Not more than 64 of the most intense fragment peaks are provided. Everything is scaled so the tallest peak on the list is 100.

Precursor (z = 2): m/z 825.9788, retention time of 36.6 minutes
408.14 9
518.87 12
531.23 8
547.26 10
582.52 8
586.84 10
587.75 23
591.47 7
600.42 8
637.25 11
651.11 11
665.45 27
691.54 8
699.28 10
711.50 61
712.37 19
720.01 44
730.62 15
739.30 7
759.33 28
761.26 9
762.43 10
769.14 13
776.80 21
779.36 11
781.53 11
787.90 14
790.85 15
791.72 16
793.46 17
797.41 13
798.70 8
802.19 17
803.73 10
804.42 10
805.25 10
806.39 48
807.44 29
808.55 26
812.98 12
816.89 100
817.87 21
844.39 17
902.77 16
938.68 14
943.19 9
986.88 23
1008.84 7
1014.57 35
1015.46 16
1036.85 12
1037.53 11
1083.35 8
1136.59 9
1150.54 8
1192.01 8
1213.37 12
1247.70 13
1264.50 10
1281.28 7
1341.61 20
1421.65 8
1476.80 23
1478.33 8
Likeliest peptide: VIPGNRPSNTLVVER, good
Chemical formula: C71H123N23O22
Theoretical neutral mass: 1649.9213 Da
Bonds covered: 4 of 14
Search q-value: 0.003
Stretches of unproven order: V1-I2, G4-R6, P7-E14
Peak identities:
408.14 9 none
518.87 12 none
531.23 8 none
547.26 10 none
582.52 8 none
586.84 10 none
587.75 23 none
591.47 7 none
600.42 8 none
637.25 11 b6
651.11 11 none
665.45 27 none
691.54 8 none
699.28 10 none
711.50 61 none
712.37 19 none
720.01 44 y13²⁺
730.62 15 none
739.30 7 b14²⁺
759.33 28 none
761.26 9 none
762.43 10 none
769.14 13 none
776.80 21 none
779.36 11 none
781.53 11 none
787.90 14 none
790.85 15 none
791.72 16 none
793.46 17 none
797.41 13 none
798.70 8 none
802.19 17 none
803.73 10 none
804.42 10 b8-NH3
805.25 10 none
806.39 48 none
807.44 29 none
808.55 26 none
812.98 12 none
816.89 100 precursor-H2O²⁺
817.87 21 none
844.39 17 none
902.77 16 none
938.68 14 none
943.19 9 none
986.88 23 none
1008.84 7 none
1014.57 35 y9
1015.46 16 y9 iso1
1036.85 12 none
1037.53 11 none
1083.35 8 none
1136.59 9 none
1150.54 8 none
1192.01 8 none
1213.37 12 none
1247.70 13 none
1264.50 10 none
1281.28 7 none
1341.61 20 y12
1421.65 8 none
1476.80 23 b14
1478.33 8 none

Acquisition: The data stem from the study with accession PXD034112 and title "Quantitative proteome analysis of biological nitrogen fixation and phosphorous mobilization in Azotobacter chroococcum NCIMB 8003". Cells washed in phosphate buffer, sonicated, proteins precipitated with 2D Clean-Up kit, resuspended in urea buffer; label-free LC-MS/MS on Orbitrap Fusion. Sample details: organism: Azotobacter chroococcum; strain: NCIMB 8003; material: cells. The protease here was trypsin. Which instrument and fragmentation? Orbitrap Fusion and CID. Fragment tolerance: 0.5 m/z.